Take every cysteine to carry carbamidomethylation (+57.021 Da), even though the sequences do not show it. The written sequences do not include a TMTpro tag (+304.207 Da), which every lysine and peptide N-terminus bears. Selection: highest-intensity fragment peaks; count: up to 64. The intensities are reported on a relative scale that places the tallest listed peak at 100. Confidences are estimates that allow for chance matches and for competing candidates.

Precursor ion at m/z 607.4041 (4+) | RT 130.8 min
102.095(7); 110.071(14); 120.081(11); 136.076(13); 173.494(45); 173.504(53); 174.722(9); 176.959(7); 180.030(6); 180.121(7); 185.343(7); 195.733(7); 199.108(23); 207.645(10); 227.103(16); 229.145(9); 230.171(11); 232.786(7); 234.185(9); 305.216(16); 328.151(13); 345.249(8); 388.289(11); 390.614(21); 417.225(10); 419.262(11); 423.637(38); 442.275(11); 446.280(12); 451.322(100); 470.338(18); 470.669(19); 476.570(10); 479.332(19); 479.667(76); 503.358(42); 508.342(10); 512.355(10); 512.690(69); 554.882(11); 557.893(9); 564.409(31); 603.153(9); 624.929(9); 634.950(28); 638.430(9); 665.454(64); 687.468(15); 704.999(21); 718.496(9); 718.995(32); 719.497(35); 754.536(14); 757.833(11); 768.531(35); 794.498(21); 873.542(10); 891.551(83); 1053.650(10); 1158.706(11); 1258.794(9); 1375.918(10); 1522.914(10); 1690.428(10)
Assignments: [(451.322, "y1"), (564.409, "y2"), (665.454, "y3"), (794.498, "y4"), (891.551, "y5"), (446.280, "y5²⁺"), (1158.706, "y8"), (390.614, "b2³⁺"), (634.950, "b3²⁺"), (423.637, "b3³⁺"), (718.995, "b5²⁺"), (479.667, "b5³⁺"), (768.531, "b6²⁺"), (512.690, "b6³⁺"), (873.542, "y5-H2O"), (603.153, "precursor-NH3⁴⁺"), (199.108, "internal PE-CO"), (227.103, "internal PE"), (328.151, "internal PET"), (305.216, "cleaved tag"), (719.497, "b5²⁺ iso1")]
Interpretation: KKVPAVPETLK [confident, 99%]
Share of listed intensity explained: 57%
Bond coverage: 8 of 10
Protein's organism: Mus musculus
Measured neutral mass: 2425.587 Da

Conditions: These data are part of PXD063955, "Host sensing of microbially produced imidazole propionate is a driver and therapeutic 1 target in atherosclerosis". The sample originates from Mus musculus. Proteins were proteolysed with trypsin. The peptide ions were fragmented by HCD; the mass spectrometer was Orbitrap Fusion.